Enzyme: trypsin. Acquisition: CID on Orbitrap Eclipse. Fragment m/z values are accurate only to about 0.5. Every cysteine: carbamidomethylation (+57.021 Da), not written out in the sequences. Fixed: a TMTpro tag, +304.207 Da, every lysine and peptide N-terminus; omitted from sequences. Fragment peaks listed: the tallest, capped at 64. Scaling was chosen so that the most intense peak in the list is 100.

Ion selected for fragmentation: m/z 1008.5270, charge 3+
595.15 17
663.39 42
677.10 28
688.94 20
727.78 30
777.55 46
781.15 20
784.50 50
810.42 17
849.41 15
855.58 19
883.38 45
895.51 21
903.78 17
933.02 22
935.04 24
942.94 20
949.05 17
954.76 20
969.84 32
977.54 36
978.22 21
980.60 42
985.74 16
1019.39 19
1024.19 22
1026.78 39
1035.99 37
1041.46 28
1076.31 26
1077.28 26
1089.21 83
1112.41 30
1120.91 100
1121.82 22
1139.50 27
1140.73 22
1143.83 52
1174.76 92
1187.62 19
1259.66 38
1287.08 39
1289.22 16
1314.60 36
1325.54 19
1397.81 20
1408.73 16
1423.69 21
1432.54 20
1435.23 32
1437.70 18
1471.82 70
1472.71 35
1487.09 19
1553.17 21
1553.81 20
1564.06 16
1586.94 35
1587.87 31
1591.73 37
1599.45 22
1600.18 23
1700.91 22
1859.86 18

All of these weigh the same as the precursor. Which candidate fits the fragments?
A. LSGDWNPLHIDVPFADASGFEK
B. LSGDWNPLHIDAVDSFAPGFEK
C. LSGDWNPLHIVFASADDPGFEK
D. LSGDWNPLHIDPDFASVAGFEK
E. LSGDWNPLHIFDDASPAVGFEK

The answer is D. Count of matched b and y ions: 16 for A, 13 for B, 11 for C, 19 for D and 14 for E.

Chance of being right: 99%
Marked peaks:
1120.91 b18^2
1471.82 y11
784.50 y4
883.38 b13^2
1287.08 b21^2
1026.78 b16-H2O^2
1259.66 y9
1035.99 b16^2
977.54 b6
1472.71 y11+i
1586.94 y12
1587.87 y12+i
1041.46 y7
1076.31 b17-H2O^2
1024.19 y16^2
954.76 y6
1187.62 b8
855.58 y5
1437.70 b10